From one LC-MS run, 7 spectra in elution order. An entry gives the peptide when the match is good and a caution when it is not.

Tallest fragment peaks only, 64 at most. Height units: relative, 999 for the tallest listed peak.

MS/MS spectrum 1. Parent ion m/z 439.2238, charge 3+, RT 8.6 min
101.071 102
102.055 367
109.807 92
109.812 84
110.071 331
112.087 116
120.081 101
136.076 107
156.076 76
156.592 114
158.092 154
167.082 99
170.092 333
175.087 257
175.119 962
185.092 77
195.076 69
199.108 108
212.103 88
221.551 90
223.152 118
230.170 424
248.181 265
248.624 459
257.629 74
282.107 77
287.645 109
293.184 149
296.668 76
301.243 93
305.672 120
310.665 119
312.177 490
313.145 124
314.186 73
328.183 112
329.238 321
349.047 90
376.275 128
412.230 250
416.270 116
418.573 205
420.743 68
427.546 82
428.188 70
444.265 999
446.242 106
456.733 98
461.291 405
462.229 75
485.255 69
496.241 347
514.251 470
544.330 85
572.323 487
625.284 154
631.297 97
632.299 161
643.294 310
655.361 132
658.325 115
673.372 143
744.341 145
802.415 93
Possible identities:
1. (+229.16)-VDQTEW(+15.99)HR: 90%
Peak identities:
101.071 102 Imm-Q
102.055 367 Imm-E
109.807 92 ?
109.812 84 ?
110.071 331 Imm-H
112.087 116 Imm-R-17
120.081 101 ?
136.076 107 ?
156.076 76 ?
156.592 114 y2(2+)
158.092 154 y1-17
167.082 99 ?
170.092 333 ?
175.087 257 ?
175.119 962 y1
185.092 77 ?
195.076 69 ?
199.108 108 ?
212.103 88 ?
221.551 90 ?
223.152 118 ?
230.170 424 cleaved tag
248.181 265 ?
248.624 459 ?
257.629 74 y3(2+)
282.107 77 ?
287.645 109 ?
293.184 149 ?
296.668 76 ?
301.243 93 a1
305.672 120 ?
310.665 119 ?
312.177 490 y2
313.145 124 y4-18(2+)
314.186 73 ?
328.183 112 ?
329.238 321 b1
349.047 90 ?
376.275 128 ?
412.230 250 ?
416.270 116 a2
418.573 205 ?
420.743 68 ?
427.546 82 ?
428.188 70 y6-17(2+)
444.265 999 b2
446.242 106 ?
456.733 98 ?
461.291 405 ?
462.229 75 ?
485.255 69 ?
496.241 347 y3-18
514.251 470 y3
544.330 85 a3
572.323 487 b3
625.284 154 y4-18
631.297 97 ?
632.299 161 ?
643.294 310 y4
655.361 132 b4-18
658.325 115 ?
673.372 143 b4
744.341 145 y5
802.415 93 b5

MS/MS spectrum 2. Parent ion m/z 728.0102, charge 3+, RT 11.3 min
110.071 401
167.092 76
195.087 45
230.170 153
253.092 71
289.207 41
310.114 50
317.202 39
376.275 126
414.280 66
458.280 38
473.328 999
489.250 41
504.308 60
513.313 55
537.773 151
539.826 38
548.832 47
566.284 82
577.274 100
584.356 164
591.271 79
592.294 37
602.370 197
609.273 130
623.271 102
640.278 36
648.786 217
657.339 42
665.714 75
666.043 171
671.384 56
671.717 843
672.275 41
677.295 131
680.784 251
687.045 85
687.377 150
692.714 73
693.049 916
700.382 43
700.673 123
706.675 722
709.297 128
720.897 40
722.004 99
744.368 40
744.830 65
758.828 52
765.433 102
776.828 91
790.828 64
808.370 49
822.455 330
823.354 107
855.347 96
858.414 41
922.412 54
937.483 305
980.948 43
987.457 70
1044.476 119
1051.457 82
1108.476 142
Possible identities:
1. (+229.16)-SM(+15.99)QSENEGHDGYEPK(+229.16): 99%
Peak identities:
110.071 401 Imm-H
167.092 76 int(GH-28)
195.087 45 int(GH)
230.170 153 cleaved tag
253.092 71 int(HD)
289.207 41 a1
310.114 50 int(GHD)
317.202 39 b1
376.275 126 y1
414.280 66 ?
458.280 38 ?
473.328 999 y2
489.250 41 ?
504.308 60 ?
513.313 55 ?
537.773 151 y7(2+)
539.826 38 ?
548.832 47 ?
566.284 82 y8(2+)
577.274 100 ?
584.356 164 y3-18
591.271 79 ?
592.294 37 b3
602.370 197 y3
609.273 130 ?
623.271 102 b9(2+)
640.278 36 ?
648.786 217 ?
657.339 42 ?
665.714 75 ?
666.043 171 ?
671.384 56 ?
671.717 843 ?
672.275 41 b10-17(2+)
677.295 131 ?
680.784 251 b10(2+)
687.045 85 ?
687.377 150 ?
692.714 73 ?
693.049 916 ?
700.382 43 ?
700.673 123 ?
706.675 722 p-64(3+)
709.297 128 b11(2+)
720.897 40 ?
722.004 99 p-18(3+)
744.368 40 b5-64
744.830 65 ?
758.828 52 ?
765.433 102 y4
776.828 91 ?
790.828 64 b12(2+)
808.370 49 b5
822.455 330 y5
823.354 107 ?
855.347 96 b13(2+)
858.414 41 b6-64
922.412 54 b6
937.483 305 y6
980.948 43 ?
987.457 70 b7-64
1044.476 119 b8-64
1051.457 82 b7
1108.476 142 b8

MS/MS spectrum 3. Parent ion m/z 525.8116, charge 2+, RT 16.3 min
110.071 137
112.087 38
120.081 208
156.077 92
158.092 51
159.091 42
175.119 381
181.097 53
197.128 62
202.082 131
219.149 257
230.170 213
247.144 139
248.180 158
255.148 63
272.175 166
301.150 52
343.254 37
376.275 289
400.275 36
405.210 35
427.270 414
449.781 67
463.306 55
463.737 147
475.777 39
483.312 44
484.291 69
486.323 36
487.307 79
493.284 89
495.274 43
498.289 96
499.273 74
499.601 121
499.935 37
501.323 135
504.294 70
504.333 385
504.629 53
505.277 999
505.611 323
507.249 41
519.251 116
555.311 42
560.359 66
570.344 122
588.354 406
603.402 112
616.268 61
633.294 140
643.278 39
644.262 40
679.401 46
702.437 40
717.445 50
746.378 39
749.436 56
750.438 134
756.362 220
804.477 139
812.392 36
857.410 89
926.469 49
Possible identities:
1. VFSNVQK(+229.16): 99%
Peak identities:
110.071 137 ?
112.087 38 ?
120.081 208 Imm-F
156.077 92 ?
158.092 51 ?
159.091 42 ?
175.119 381 ?
181.097 53 ?
197.128 62 ?
202.082 131 ?
219.149 257 a2
230.170 213 cleaved tag
247.144 139 b2
248.180 158 ?
255.148 63 ?
272.175 166 ?
301.150 52 int(SNV)
343.254 37 ?
376.275 289 y1
400.275 36 ?
405.210 35 ?
427.270 414 ?
449.781 67 ?
463.306 55 ?
463.737 147 ?
475.777 39 ?
483.312 44 ?
484.291 69 ?
486.323 36 y2-18
487.307 79 y2-17
493.284 89 ?
495.274 43 ?
498.289 96 ?
499.273 74 ?
499.601 121 ?
499.935 37 ?
501.323 135 ?
504.294 70 ?
504.333 385 y2
504.629 53 ?
505.277 999 ?
505.611 323 ?
507.249 41 ?
519.251 116 ?
555.311 42 ?
560.359 66 ?
570.344 122 ?
588.354 406 ?
603.402 112 y3
616.268 61 ?
633.294 140 ?
643.278 39 ?
644.262 40 ?
679.401 46 ?
702.437 40 ?
717.445 50 y4
746.378 39 ?
749.436 56 ?
750.438 134 ?
756.362 220 ?
804.477 139 y5
812.392 36 ?
857.410 89 ?
926.469 49 ?

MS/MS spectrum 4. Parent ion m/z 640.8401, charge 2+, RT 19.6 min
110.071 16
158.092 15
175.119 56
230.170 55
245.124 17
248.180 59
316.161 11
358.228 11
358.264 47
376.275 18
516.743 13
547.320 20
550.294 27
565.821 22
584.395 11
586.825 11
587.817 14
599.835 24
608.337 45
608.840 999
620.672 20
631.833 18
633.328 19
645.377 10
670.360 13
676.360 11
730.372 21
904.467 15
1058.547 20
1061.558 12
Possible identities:
1. (+229.16)-M(+15.99)VEELTASR: 90%
Peak identities:
110.071 16 ?
158.092 15 y1-17
175.119 56 y1
230.170 55 cleaved tag
245.124 17 y2-17
248.180 59 ?
316.161 11 y3-17
358.228 11 ?
358.264 47 ?
376.275 18 ?
516.743 13 ?
547.320 20 y5
550.294 27 ?
565.821 22 ?
584.395 11 ?
586.825 11 ?
587.817 14 ?
599.835 24 ?
608.337 45 ?
608.840 999 p-64(2+)
620.672 20 ?
631.833 18 p-18(2+)
633.328 19 ?
645.377 10 ?
670.360 13 b4-64
676.360 11 y6
730.372 21 ?
904.467 15 y8
1058.547 20 ?
1061.558 12 ?

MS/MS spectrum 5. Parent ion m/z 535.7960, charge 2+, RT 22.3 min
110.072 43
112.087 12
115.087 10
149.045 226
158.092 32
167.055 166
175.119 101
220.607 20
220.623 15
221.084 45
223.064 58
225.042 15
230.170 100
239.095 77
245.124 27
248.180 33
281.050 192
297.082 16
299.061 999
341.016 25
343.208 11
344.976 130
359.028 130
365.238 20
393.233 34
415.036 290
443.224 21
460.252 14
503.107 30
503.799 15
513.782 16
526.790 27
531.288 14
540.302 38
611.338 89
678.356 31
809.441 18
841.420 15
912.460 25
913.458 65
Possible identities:
1. (+229.16)-YFAPTSR: 80%
2. something unlisted: 20%
Peak identities:
110.072 43 ?
112.087 12 Imm-R-17
115.087 10 ?
149.045 226 ?
158.092 32 y1-17
167.055 166 ?
175.119 101 y1
220.607 20 ?
220.623 15 ?
221.084 45 ?
223.064 58 ?
225.042 15 ?
230.170 100 cleaved tag
239.095 77 ?
245.124 27 y2-17
248.180 33 ?
281.050 192 ?
297.082 16 ?
299.061 999 ?
341.016 25 ?
343.208 11 ?
344.976 130 ?
359.028 130 ?
365.238 20 a1
393.233 34 b1
415.036 290 ?
443.224 21 y4-17
460.252 14 y4
503.107 30 ?
503.799 15 ?
513.782 16 ?
526.790 27 p-18(2+)
531.288 14 y5
540.302 38 b2
611.338 89 b3
678.356 31 y6
809.441 18 b5
841.420 15 ?
912.460 25 ?
913.458 65 ?

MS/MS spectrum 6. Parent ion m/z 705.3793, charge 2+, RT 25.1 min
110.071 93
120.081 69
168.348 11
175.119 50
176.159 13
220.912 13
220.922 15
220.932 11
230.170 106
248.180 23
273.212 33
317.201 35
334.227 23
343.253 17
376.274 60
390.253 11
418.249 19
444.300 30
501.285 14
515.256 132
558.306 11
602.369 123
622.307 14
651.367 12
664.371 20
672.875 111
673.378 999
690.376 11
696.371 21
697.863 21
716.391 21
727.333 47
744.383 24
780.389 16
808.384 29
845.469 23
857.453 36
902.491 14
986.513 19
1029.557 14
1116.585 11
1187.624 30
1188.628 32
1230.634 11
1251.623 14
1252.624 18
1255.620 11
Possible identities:
1. (+229.16)-STM(+15.99)GWPEK(+229.16): 85%
2. something unlisted: 15%
Peak identities:
110.071 93 ?
120.081 69 ?
168.348 11 ?
175.119 50 ?
176.159 13 ?
220.912 13 ?
220.922 15 ?
220.932 11 ?
230.170 106 cleaved tag
248.180 23 ?
273.212 33 ?
317.201 35 b1
334.227 23 ?
343.253 17 ?
376.274 60 y1
390.253 11 a2
418.249 19 b2
444.300 30 ?
501.285 14 b3-64
515.256 132 ?
558.306 11 b4-64
602.369 123 y3
622.307 14 b4
651.367 12 ?
664.371 20 ?
672.875 111 ?
673.378 999 p-64(2+)
690.376 11 ?
696.371 21 p-18(2+)
697.863 21 ?
716.391 21 ?
727.333 47 ?
744.383 24 b5-64
780.389 16 a5
808.384 29 b5
845.469 23 y5
857.453 36 ?
902.491 14 ?
986.513 19 ?
1029.557 14 y7-64
1116.585 11 ?
1187.624 30 ?
1188.628 32 ?
1230.634 11 ?
1251.623 14 ?
1252.624 18 ?
1255.620 11 ?

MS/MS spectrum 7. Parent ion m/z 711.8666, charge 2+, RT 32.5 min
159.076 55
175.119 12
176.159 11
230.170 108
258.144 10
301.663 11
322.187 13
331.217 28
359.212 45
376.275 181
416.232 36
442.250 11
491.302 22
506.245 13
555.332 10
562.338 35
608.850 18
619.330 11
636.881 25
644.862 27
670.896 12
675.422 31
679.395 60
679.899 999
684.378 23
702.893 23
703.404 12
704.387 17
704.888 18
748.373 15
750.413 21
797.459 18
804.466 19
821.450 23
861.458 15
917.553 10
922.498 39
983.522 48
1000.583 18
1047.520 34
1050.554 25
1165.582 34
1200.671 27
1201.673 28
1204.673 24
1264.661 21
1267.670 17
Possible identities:
1. SAVDGATASELVFR: 90%
Peak identities:
159.076 55 b2
175.119 12 y1
176.159 11 ?
230.170 108 ?
258.144 10 b3
301.663 11 ?
322.187 13 y2
331.217 28 ?
359.212 45 ?
376.275 181 ?
416.232 36 ?
442.250 11 ?
491.302 22 ?
506.245 13 ?
555.332 10 ?
562.338 35 ?
608.850 18 ?
619.330 11 ?
636.881 25 ?
644.862 27 ?
670.896 12 ?
675.422 31 ?
679.395 60 ?
679.899 999 ?
684.378 23 ?
702.893 23 ?
703.404 12 ?
704.387 17 ?
704.888 18 ?
748.373 15 ?
750.413 21 y6
797.459 18 ?
804.466 19 ?
821.450 23 y7
861.458 15 ?
917.553 10 ?
922.498 39 y8
983.522 48 ?
1000.583 18 ?
1047.520 34 ?
1050.554 25 y10
1165.582 34 y11
1200.671 27 ?
1201.673 28 ?
1204.673 24 ?
1264.661 21 y12
1267.670 17 ?

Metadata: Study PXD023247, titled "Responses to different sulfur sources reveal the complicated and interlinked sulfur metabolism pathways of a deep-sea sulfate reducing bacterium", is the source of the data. organism=Oceanidesulfovibrio marinus. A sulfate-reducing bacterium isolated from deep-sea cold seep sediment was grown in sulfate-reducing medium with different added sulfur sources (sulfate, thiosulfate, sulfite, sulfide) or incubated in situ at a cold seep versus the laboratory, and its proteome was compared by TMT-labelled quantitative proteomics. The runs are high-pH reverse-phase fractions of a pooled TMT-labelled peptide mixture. Experimental condition: run type: fraction series; strain: CS1; material: cells. The enzyme used for digestion was trypsin. Recorded with HCD fragmentation (instrument: Q Exactive Plus).